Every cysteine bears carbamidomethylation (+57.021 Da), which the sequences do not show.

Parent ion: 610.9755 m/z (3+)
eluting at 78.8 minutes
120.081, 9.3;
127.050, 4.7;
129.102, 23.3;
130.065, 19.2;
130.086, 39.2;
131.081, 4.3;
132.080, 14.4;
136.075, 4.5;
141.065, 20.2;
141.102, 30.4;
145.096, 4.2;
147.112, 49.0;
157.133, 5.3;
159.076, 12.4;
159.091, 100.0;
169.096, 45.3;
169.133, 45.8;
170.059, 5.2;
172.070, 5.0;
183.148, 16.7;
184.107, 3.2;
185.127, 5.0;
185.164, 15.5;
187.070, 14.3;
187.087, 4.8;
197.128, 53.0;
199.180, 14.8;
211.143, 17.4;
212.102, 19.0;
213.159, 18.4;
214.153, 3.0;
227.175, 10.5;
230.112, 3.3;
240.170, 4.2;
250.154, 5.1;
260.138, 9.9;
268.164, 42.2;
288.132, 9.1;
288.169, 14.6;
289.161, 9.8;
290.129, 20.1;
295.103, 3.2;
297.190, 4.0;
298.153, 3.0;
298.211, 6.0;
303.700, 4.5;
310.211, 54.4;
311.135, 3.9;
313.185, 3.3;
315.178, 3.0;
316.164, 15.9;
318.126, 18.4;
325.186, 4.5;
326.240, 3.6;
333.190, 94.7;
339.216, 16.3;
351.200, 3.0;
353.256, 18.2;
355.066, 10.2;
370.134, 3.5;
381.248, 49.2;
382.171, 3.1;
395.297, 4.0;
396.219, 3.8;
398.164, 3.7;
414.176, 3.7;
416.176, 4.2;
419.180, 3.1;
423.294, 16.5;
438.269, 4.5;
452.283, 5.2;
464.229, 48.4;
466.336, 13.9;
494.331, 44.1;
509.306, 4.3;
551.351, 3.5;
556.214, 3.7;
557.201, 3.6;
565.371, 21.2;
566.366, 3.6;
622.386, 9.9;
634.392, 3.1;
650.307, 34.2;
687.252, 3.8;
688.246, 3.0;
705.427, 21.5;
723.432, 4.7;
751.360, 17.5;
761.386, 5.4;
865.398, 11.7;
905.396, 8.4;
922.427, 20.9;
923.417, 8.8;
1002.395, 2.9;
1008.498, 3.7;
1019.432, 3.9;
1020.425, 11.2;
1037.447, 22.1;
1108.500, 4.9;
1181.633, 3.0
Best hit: APVLLAGTADGNTWMWK (prob. 0.99)
Species: Mus musculus | Neutral mass: 1829.905 Da
Peak assignments: y1-H2O 129.102, y1-NH3 130.086, internal-GT-CO 131.081, internal-GT-H2O 141.065, a2 141.102, y1 147.112, internal-LA-CO 157.133, internal-GT 159.076, Imm-W 159.091, b2 169.096, internal-PV-CO 169.133, internal-GN 172.070, internal-LA 185.127, internal-VL-CO 185.164, internal-AD 187.070, internal-PV 197.128, internal-LL-CO 199.180, internal-AGT-H2O 212.102, internal-VL 213.159, internal-LL 227.175, internal-AGT 230.112, a3 240.170, b3-H2O 250.154, internal-TW-CO 260.138, b3 268.164, internal-TW 288.132, internal-WM-CO 290.129, internal-LLA 298.211, internal-PVL 310.211, y2-H2O 315.178, y2-NH3 316.164, internal-WM 318.126, internal-VLL 326.240, y2 333.190, a4 353.256, b4 381.248, internal-PVLL 423.294, y3 464.229, a5 466.336, b5 494.331, internal-PVLLAG 551.351, b6 565.371, b7 622.386, y4 650.307, b8-H2O 705.427, b8 723.432, y5 751.360, y6 865.398, y7-NH3 905.396, y7 922.427, y8-H2O 1019.432, y8-NH3 1020.425, y8 1037.447, y9 1108.500, b13 1181.633

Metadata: In terms of species, the sample is from Mus musculus. Sample details: material: male germ cells; fraction: fraction 5. Protein digestion was performed with trypsin. Recorded with HCD fragmentation (instrument: Q Exactive HF).